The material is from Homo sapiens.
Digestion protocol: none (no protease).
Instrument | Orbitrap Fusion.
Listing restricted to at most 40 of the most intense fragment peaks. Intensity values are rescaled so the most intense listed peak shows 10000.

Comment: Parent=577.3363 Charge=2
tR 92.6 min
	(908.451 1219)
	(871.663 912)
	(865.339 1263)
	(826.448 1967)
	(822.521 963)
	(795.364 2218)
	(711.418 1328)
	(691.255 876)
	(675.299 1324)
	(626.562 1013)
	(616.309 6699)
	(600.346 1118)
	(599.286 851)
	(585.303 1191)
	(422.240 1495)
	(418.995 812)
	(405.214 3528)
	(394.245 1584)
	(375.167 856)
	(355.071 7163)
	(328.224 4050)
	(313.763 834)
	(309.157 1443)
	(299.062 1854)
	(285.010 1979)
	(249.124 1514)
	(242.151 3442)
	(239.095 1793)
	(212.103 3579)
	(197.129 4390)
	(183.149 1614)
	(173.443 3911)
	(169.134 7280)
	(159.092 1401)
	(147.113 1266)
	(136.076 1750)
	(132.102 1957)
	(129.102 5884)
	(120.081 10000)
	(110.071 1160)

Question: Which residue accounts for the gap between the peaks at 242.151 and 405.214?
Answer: The spacing of 163.063 matches tyrosine (Y), whose residue mass is 163.063.

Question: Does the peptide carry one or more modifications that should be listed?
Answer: None to report.

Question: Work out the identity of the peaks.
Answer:
  132.102 y1
  136.076 immonium Y
  242.151 b2
  309.157 internal PNP
  328.224 y3
  375.167 internal YPN
  405.214 b3
  422.240 internal PNPL
  599.286 b5-NH3
  616.309 b5
  826.448 b7

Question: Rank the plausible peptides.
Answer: LQYPNPLPVL
How sure: 99%

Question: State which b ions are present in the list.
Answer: b2, b3, b5 and b7.

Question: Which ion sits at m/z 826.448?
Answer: Identity of m/z 826.448: b7 - the first 7 residues (LQYPNPL), charge 1+.